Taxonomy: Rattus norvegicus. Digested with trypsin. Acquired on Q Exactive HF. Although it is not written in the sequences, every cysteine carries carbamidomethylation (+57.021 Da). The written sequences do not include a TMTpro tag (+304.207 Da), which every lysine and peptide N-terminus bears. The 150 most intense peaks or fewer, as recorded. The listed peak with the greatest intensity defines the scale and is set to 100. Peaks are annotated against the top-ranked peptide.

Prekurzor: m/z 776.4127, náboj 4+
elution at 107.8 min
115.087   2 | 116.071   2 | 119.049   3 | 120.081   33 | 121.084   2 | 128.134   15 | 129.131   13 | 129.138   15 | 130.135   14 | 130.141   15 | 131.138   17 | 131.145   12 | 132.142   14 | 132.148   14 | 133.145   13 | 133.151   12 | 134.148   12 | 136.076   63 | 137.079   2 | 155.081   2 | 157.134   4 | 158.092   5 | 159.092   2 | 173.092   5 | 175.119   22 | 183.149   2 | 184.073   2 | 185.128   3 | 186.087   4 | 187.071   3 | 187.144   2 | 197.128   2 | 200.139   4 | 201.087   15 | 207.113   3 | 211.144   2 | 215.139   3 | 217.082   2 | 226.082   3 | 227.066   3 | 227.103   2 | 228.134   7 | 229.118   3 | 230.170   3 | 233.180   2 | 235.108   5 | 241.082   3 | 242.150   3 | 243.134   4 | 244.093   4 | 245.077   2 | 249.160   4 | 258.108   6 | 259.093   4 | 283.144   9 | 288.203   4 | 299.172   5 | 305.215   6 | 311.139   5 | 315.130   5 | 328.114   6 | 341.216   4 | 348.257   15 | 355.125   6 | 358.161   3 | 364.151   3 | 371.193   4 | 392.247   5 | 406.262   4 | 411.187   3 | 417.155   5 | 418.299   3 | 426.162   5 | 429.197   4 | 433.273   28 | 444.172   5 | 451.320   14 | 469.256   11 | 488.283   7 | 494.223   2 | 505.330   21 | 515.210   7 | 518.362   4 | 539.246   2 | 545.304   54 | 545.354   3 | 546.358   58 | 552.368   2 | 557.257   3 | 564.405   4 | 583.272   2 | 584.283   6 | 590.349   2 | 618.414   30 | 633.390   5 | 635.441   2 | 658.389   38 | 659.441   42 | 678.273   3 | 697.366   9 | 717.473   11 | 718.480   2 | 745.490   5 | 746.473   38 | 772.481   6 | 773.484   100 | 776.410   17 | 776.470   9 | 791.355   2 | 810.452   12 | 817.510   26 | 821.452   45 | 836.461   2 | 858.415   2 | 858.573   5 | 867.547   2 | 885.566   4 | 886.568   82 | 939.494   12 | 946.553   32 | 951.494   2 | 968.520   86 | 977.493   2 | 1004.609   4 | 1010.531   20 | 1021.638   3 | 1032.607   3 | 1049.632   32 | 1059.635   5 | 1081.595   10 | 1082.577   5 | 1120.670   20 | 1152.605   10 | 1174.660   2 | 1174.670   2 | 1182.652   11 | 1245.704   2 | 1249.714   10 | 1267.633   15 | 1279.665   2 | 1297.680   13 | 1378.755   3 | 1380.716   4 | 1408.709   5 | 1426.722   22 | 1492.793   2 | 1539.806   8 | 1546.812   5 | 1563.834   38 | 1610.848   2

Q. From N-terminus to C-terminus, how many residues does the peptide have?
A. It has 24 residues.

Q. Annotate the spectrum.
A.
- b4+, 773.48
- y8+, 968.52
- b5+, 886.57
- imm Y, 136.08
- b2+, 546.36
- y5+, 545.30
- y7+, 821.45
- b3+, 659.44
- b11+, 1563.83
- y6+, 658.39
- imm F, 120.08
- b6+, 1049.63
- b1+, 433.27
- y1+, 175.12
- y12+, 1426.72
- b7+, 1120.67
- tag reporter, 131.14
- prec++++, 776.41
- tag reporter, 129.14
- tag reporter, 130.14
- tag reporter, 128.13
- internal AE, 201.09
- tag reporter, 132.14
- tag reporter, 132.15
- tag reporter, 130.14
- y11+, 1297.68
- tag reporter, 133.15
- tag reporter, 129.13
- tag reporter, 134.15
- tag reporter, 131.15
- tag reporter, 133.15
- y10+, 1182.65
- y9+, 1081.60
- b8+, 1249.71
- internal FY-CO, 283.14
- y13+, 1539.81
- internal LN, 228.13
- y4+, 488.28
- internal GEA, 258.11
- whole tag, 305.22
- internal FY, 311.14
- y12-H2O+, 1408.71
- a5+, 858.57
- internal ENA, 315.13
- internal AEEN, 444.17
- internal AE-CO, 173.09
- internal YA, 235.11
- y1-NH3+, 158.09
- a4+, 745.49
- b11-NH3+, 1546.81
- internal NAI, 299.17
- internal IE, 243.13
- internal NA, 186.09
- internal AI-CO, 157.13
- internal EE, 259.09
- a2+, 518.36
- internal LN-CO, 200.14
- internal ILN, 341.22
- internal EN, 244.09
- y2+, 288.20
- internal AIED, 429.20
- internal LGEA, 371.19
- b9+, 1378.76
- internal TI, 215.14
- internal GE, 187.07
- internal EN-H2O, 226.08
- b6-NH3+, 1032.61
- internal IED, 358.16
- a6+, 1021.64
- internal AI, 185.13
- internal YAE, 364.15
- internal ED-H2O, 227.07
- internal YA-CO, 207.11
- internal EE-H2O, 241.08
- y14+, 1610.85
- internal DT, 217.08
- b10+, 1492.79
- y8-NH3+, 951.49
- imm Y M+1, 137.08
- internal TI-CO, 187.14
- imm F M+1, 121.08
- internal TI-H2O, 197.13
- y11-H2O+, 1279.67
- internal ED, 245.08

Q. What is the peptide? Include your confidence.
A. QILNLYAEENAIEDTIFYLGEALR (99%)

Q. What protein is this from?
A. Tumor susceptibility gene 101 protein (Tsg101, Q6IRE4), residues 328 to 351.

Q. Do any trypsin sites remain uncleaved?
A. The peptide contains none.

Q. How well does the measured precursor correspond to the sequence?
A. That is an error of -0.9 ppm, since the calculated m/z is 776.4134.

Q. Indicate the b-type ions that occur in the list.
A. b1, b2, b3, b4, b5, b6, b7, b8, b9, b10 and b11.